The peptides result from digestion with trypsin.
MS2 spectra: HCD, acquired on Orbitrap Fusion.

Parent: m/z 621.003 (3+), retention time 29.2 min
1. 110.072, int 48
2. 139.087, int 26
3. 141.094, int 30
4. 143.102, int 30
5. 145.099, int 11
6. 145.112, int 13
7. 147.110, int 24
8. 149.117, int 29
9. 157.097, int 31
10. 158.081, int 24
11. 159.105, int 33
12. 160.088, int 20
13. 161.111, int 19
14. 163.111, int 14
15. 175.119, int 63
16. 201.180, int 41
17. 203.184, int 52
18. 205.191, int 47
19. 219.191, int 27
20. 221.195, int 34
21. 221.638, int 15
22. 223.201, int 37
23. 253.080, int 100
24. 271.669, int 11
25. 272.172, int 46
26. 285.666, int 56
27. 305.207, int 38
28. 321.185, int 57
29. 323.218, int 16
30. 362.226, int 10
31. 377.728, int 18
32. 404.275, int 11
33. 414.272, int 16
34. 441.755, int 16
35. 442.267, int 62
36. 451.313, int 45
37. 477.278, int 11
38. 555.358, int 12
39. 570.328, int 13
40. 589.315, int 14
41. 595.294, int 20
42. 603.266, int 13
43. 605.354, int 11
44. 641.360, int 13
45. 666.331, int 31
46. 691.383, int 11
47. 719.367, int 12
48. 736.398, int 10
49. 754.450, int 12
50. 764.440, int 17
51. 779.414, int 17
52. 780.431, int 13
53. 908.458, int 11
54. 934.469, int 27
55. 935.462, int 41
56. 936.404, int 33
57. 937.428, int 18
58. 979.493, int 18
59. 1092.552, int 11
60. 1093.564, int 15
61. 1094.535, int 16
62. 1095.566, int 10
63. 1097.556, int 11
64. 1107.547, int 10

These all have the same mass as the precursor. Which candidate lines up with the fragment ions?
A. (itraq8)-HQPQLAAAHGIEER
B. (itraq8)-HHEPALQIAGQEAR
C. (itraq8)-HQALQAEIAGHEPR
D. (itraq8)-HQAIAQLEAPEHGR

Choose C, (itraq8)-HQALQAEIAGHEPR. Looking at matched b and y ions, we get 6 for A, 3 for B, 18 for C and 14 for D.

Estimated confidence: secure
Ions assigned: 175.119 -> y1, 272.172 -> y2, 595.294 -> y5, 666.331 -> y6, 779.414 -> y7, 908.458 -> y8, 979.493 -> y9, 1107.547 -> y10, 442.267 -> b1, 221.638 -> b1++, 570.328 -> b2, 285.666 -> b2++, 641.360 -> b3, 321.185 -> b3++, 754.450 -> b4, 377.728 -> b4++, 441.755 -> b5++, 477.278 -> b6++, 414.272 -> a1, 110.072 -> imm(H)